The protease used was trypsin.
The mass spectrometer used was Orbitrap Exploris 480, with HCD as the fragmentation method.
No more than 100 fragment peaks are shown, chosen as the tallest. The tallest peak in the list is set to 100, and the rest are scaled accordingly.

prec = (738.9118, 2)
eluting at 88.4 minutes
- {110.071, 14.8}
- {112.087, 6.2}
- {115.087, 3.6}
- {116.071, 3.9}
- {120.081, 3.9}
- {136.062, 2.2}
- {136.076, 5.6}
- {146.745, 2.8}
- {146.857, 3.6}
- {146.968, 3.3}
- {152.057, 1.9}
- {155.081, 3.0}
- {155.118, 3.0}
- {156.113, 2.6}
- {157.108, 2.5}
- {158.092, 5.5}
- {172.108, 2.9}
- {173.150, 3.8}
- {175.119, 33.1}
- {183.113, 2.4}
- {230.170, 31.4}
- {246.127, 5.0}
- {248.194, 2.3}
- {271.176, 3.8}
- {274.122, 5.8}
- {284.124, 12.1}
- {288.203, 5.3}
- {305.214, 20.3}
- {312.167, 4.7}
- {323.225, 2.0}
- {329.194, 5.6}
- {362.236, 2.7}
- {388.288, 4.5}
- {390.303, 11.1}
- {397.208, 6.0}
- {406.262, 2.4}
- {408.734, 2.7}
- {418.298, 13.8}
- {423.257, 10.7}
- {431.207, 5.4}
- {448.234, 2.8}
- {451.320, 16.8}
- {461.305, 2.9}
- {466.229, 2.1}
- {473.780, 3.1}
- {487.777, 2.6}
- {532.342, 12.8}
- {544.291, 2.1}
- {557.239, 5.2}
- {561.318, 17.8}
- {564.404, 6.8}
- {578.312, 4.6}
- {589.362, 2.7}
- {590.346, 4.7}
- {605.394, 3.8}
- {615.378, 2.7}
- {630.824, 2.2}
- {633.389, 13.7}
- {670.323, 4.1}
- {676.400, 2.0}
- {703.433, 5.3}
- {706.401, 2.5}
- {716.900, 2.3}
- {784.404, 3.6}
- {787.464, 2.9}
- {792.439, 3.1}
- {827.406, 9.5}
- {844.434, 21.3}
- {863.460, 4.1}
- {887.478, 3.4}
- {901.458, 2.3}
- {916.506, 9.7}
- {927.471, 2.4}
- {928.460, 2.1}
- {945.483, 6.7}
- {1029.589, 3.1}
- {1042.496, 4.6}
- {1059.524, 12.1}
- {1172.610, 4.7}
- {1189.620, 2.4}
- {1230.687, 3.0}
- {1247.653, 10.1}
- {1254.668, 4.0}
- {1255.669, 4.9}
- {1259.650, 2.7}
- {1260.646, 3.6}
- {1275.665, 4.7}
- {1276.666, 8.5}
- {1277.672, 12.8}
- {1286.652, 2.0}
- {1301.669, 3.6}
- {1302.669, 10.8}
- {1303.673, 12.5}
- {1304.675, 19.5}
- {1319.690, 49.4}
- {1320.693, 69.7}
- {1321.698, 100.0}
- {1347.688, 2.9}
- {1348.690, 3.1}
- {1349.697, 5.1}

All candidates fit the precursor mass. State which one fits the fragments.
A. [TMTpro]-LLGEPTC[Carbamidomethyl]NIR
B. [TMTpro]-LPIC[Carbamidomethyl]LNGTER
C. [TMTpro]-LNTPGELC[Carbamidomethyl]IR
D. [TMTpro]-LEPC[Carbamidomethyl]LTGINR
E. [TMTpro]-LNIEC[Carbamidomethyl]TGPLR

[TMTpro]-LNTPGELC[Carbamidomethyl]IR, option C. Matched ions (b and y): 5 for A, 3 for B, 14 for C, 3 for D and 7 for E.

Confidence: firm
Explained peaks: 112.09 imm(R-NH3), 157.11 y1-H2O+, 158.09 y1-NH3+, 175.12 y1+, 271.18 y2-NH3+, 284.12 PGE internal, 288.20 y2+, 305.21 tag ion, 390.30 a1+, 397.21 PGEL internal, 418.30 b1+, 431.21 y3-NH3+, 448.23 y3+, 532.34 b2+, 544.29 y4-NH3+, 557.24 PGELC[Carbamidomethyl] internal, 561.32 y4+, 605.39 a3+, 615.38 b3-H2O+, 633.39 b3+, 670.32 PGELC[Carbamidomethyl]I internal, 787.46 b5+, 827.41 y7-NH3+, 844.43 y7+, 916.51 b6+, 927.47 y8-H2O+, 928.46 y8-NH3+, 945.48 y8+, 1029.59 b7+, 1042.50 y9-NH3+, 1059.52 y9+, 1189.62 b8+